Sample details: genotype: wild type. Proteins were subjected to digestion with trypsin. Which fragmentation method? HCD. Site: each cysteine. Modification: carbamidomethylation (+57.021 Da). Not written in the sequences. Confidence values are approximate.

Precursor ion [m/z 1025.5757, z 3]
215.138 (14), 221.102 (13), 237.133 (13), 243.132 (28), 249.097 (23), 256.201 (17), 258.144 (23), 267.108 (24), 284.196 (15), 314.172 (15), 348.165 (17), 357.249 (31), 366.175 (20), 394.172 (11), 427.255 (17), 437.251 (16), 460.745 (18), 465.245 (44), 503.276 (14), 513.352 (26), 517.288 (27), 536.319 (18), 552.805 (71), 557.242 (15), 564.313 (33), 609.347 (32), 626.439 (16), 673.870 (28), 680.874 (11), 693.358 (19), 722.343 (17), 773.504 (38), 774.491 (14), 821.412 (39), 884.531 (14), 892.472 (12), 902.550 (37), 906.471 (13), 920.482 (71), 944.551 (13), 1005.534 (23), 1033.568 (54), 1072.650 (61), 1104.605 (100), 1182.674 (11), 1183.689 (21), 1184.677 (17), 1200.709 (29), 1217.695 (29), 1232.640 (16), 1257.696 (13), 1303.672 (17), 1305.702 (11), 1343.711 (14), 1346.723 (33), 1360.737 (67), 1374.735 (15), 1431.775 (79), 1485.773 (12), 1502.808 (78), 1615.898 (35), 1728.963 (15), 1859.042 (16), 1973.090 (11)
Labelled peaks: 357.249 (y3 +PLK), 513.352 (y4 +R), 626.439 (y5 +L), 773.504 (y6 +F), 902.550 (y7 +E), 1072.650 (y9 +GI), 1200.709 (y10 +Q), 1360.737 (y11 +C), 680.874 (y11^2), 1431.775 (y12 +A), 1502.808 (y13 +A), 1615.898 (y14 +L), 465.245 (b4), 564.313 (b5 +V), 693.358 (b6 +E), 821.412 (b7 +Q), 920.482 (b8 +V), 460.745 (b8^2), 1033.568 (b9 +L), 517.288 (b9^2), 1104.605 (b10 +A), 552.805 (b10^2), 1217.695 (b11 +I), 609.347 (b11^2), 1346.723 (b12 +E), 673.870 (b12^2), 884.531 (y7-18), 1183.689 (y10-17), 1343.711 (y11-17), 1182.674 (y21-18^2), 437.251 (a4), 536.319 (a5), 215.138 (int. IE-28), 237.133 (int. HV), 243.132 (int. IE), 249.097 (int. EH-18), 267.108 (int. EH), 284.196 (int. VLA), 314.172 (int. AIE), 348.165 (int. VEH-18), 366.175 (int. VEH), 427.255 (int. LAIE)
What it could be: {"VVEHVEQVLAIELLAACQGIEFLRPLK": "almost certain"}
Mods: only the fixed ones | Calculated mass: 3073.6998 Da | Precursor error: +1.8 ppm | Share of listed intensity explained: 81% | Bonds covered: 20 of 26 | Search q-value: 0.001